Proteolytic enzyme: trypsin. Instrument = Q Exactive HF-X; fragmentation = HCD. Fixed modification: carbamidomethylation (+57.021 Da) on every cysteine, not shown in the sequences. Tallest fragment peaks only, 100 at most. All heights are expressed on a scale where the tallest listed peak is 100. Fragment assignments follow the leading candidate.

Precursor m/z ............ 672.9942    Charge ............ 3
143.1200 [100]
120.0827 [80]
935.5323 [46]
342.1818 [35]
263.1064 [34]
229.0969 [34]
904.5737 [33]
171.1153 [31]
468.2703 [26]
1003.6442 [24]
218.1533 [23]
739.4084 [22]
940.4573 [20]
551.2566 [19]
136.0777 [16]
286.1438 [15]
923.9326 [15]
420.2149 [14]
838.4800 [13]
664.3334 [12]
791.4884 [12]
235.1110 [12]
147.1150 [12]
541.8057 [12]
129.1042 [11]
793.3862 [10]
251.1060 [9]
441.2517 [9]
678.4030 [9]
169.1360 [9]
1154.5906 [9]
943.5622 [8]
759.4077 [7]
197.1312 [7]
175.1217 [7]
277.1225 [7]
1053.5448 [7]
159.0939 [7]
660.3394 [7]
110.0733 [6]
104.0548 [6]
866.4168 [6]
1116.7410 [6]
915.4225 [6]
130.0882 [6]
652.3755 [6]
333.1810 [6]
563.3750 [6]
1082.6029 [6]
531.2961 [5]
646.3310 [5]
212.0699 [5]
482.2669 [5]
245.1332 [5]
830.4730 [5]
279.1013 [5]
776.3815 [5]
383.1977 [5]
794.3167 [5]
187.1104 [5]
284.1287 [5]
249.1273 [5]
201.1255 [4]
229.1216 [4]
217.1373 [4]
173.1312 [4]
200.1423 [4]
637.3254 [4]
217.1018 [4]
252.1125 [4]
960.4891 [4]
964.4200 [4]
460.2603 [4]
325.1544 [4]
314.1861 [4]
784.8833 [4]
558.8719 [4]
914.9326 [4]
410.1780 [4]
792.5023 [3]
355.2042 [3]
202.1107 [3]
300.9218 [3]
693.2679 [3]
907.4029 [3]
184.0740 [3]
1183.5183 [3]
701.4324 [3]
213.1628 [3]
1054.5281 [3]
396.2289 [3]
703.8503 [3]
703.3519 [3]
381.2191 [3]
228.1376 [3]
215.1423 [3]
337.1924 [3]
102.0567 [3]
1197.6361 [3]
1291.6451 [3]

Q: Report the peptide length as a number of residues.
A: 17 residues.

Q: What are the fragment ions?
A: 143.1200 a2 | 120.0827 imm. F | 171.1153 b2 | 218.1533 y2 | 940.4573 y8 | 551.2566 y5 | 136.0777 imm. Y | 286.1438 b3 | 923.9326 y15++ | 420.2149 y4 | 147.1150 y1 | 129.1042 y1-H2O | 793.3862 y7 | 251.1060 int DY-CO | 1154.5906 y10 | 197.1312 int TI-H2O | 277.1225 int FE | 1053.5448 y9 | 110.0733 imm. H | 104.0548 imm. M | 866.4168 y14++ | 915.4225 y15-NH3++ | 130.0882 y1-NH3 | 333.1810 y3 | 646.3310 y11++ | 245.1332 int IM | 279.1013 int DY | 249.1273 int FE-CO | 201.1255 y2-NH3 | 229.1216 int LD | 200.1423 y2-H2O | 637.3254 y11-H2O++ | 252.1125 int NH | 964.4200 b8 | 784.8833 y13++ | 914.9326 y15-H2O++ | 703.8503 y12++ isotope | 703.3519 y12++ | 215.1423 int TI | 102.0567 imm. E | 1291.6451 y11

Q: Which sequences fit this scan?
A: {"GLDYYNHTIFEIMSDAK": 0.99}
Another precursor seems to contribute: FDFPVSGLTSFK [z=2] - 263.1064 b2 | 381.2191 y3 | 410.1780 b3 | 482.2669 y4 | 652.3755 y6 | 739.4084 y7 | 838.4800 y8 | 935.5323 y9 | 1082.6029 y10 | 1197.6361 y11